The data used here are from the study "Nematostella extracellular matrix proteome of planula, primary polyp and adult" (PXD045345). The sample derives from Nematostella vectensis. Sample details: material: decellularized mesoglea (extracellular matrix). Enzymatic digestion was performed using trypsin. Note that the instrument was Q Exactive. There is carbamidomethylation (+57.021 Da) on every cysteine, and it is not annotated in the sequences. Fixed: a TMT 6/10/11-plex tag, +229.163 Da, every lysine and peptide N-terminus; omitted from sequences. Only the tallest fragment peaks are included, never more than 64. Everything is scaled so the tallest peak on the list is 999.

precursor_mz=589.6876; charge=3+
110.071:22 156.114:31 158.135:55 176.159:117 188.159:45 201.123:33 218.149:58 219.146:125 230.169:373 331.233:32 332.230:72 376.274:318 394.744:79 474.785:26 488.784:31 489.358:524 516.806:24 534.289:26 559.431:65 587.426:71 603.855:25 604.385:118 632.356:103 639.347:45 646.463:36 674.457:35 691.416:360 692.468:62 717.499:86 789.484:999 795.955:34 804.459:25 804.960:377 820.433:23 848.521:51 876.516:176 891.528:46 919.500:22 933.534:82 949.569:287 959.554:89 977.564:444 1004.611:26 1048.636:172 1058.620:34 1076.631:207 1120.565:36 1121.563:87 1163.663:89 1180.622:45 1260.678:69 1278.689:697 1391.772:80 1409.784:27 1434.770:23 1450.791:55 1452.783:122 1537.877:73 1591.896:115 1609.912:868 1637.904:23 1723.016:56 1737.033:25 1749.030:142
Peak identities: TV internal (201.12); intact tag (230.17); y1 (376.27); y2 (489.36); a1 (559.43); b1 (587.43); y3 (604.39); a2 (646.46); b2 (674.46); y4 (691.42); b3 (789.48); a4 (848.52); b4 (876.52); y6 (891.53); a5 (949.57); b5-H2O (959.55); b5 (977.56); a6 (1048.64); b6-H2O (1058.62); b6 (1076.63); b7 (1163.66); y9 (1180.62); b8-H2O (1260.68); b8 (1278.69); b9 (1391.77)
Proposed sequence: KSDSTVSDIK (99%)
Modifications: only the fixed ones
Formula: C68[13C]12H138N15[15N]3O25
Theoretical neutral mass: 1766.0394 Da
Precursor mass error: +0.9 ppm
Bonds covered: 9 of 9
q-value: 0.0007
Protein: VWFA domain-containing protein (NEMVEDRAFT_v1g207953, A7S7E3)
Organism: Nematostella vectensis
Measured neutral mass: 1766.041 Da
Residues whose order the peaks leave open: none